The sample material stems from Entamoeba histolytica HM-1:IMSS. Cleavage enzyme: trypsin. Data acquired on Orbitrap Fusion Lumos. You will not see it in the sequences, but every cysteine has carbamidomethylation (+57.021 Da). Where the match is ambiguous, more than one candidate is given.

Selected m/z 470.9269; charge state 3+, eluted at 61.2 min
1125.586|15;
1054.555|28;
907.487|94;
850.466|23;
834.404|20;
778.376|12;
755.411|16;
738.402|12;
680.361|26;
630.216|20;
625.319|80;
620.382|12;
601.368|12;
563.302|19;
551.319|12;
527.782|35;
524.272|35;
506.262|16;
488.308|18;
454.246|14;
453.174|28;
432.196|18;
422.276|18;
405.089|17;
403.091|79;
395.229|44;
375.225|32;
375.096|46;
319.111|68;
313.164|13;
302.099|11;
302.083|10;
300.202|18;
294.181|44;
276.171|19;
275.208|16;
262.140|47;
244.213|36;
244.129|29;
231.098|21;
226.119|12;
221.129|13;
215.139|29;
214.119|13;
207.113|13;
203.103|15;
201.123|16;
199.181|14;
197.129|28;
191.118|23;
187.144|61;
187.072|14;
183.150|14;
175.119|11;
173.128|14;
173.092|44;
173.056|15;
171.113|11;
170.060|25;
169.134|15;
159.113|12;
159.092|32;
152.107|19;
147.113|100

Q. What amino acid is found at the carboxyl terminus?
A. K (lysine).

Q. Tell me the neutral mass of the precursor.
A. Neutral mass = 3 × (m/z − 1.00728) = 1409.759 Da.

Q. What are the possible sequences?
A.
* LTAAFGGLEEFKK (secure)

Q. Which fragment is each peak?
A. y1 = 147.113, y8 = 907.487, a2 = 187.144, y9 2+ = 527.782, b2 = 215.139, int. TAA = 244.129, b2-H2O = 197.129, y9 = 1054.555, y5 = 680.361, y7 = 850.466, y10 2+ = 563.302, y3 = 422.276, y2 = 275.208, y10 = 1125.586, y8 2+ = 454.246, y4 = 551.319, int. TAA-H2O = 226.119